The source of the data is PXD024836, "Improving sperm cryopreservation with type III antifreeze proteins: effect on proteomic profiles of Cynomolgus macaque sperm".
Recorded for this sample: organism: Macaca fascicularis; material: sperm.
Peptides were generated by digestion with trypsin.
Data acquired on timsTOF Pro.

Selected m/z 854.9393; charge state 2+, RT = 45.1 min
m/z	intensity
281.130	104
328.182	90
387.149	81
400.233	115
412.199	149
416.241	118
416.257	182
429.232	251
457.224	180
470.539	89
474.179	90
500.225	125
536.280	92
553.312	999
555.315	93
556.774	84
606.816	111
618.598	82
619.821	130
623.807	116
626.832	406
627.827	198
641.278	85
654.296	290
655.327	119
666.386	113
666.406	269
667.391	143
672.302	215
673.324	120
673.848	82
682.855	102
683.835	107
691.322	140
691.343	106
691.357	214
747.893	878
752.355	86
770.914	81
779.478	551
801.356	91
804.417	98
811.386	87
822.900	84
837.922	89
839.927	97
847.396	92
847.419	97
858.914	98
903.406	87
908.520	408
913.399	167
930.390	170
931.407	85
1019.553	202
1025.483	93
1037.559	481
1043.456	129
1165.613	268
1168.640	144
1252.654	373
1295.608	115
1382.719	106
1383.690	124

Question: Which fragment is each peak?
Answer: 553.312 y4, 747.893 y12++, 779.478 y6, 1037.559 y8, 908.520 y7, 626.832 y10++, 1252.654 y10, 654.296 b6-H2O, 666.406 y5, 1165.613 y9, 429.232 a4, 672.302 b6, 691.357 y11++, 1019.553 y8-H2O, 416.257 y3, 457.224 b4, 930.390 b8, 1043.456 b9, 500.225 int(QEEL), 1025.483 b9-H2O, 536.280 y4-NH3, 801.356 b7, 328.182 b3, 474.179 int(ESQE), 387.149 int(QEE)

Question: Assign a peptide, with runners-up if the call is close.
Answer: DVIESQEELIHQLR
How sure: 0.99
Other candidates: none close

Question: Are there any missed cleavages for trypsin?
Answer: None.

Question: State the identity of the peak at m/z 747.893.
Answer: What appears at m/z 747.893 is y12++, namely the last 12 residues (IESQEELIHQLR), charge 2+.